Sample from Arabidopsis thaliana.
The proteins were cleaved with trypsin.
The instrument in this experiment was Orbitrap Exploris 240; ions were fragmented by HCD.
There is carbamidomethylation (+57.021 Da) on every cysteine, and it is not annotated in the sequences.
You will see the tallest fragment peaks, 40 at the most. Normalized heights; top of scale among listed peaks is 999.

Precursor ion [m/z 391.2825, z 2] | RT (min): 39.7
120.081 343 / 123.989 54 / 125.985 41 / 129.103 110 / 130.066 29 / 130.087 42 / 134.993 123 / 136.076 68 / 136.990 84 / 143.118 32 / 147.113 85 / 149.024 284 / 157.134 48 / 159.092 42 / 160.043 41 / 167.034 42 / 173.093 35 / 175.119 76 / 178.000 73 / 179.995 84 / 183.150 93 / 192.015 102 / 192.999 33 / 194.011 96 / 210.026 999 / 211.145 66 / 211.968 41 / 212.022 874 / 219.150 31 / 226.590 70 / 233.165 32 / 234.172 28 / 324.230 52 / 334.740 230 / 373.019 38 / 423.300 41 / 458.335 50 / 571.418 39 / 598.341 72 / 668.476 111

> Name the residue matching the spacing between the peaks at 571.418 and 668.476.
Gap of 97.058 observed, consistent with residue mass 97.053 for proline (P).

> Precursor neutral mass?
Result 780.550 Da; calc: (m/z − 1.00728) × 2.

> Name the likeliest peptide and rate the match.
* IPLIVVK - 95%

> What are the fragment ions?
334.740  y6(2+)
668.476  y6
129.103  y1-18
183.150  a2
147.113  y1
211.145  b2
324.230  b3
458.335  y4
130.087  y1-17
571.418  y5

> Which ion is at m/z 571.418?
m/z 571.418 = y5; the last 5 residues (LIVVK), charge 1+.

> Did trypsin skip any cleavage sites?
The peptide contains none.

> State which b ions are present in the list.
b2 and b3.